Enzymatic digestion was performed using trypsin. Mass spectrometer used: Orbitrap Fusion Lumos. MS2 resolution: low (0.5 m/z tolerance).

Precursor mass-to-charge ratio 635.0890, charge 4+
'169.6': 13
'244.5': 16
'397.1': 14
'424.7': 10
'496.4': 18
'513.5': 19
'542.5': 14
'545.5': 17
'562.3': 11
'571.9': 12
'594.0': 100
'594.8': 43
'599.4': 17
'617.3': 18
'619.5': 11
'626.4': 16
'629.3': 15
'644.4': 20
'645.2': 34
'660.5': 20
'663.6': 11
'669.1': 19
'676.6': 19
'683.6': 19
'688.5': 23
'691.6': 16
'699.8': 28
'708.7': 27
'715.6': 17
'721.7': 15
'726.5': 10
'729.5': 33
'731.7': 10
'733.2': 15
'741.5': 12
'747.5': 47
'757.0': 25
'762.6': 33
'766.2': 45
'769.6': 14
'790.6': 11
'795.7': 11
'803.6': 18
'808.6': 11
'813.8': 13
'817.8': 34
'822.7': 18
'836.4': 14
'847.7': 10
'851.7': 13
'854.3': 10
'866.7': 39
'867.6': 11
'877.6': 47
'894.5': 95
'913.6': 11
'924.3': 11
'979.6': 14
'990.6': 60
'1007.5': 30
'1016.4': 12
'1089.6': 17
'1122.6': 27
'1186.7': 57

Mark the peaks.
513.5 b5+, 545.5 y10++, 594.0 y11++, 644.4 y12++, 660.5 b6+, 676.6 b12++, 708.7 y13++, 729.5 b7-H2O+, 747.5 b7+, 762.6 y7+, 766.2 y14++, 877.6 y8+, 894.5 b8+, 979.6 a9+, 990.6 y9+, 1007.5 b9+, 1089.6 y10+, 1122.6 b10+, 1186.7 y11+

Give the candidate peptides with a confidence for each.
{"GARLDFSFLDQTPVLDSSALKTR": "confident, 99%"}

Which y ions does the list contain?
y7, y8, y9, y10, y11, y12, y13 and y14.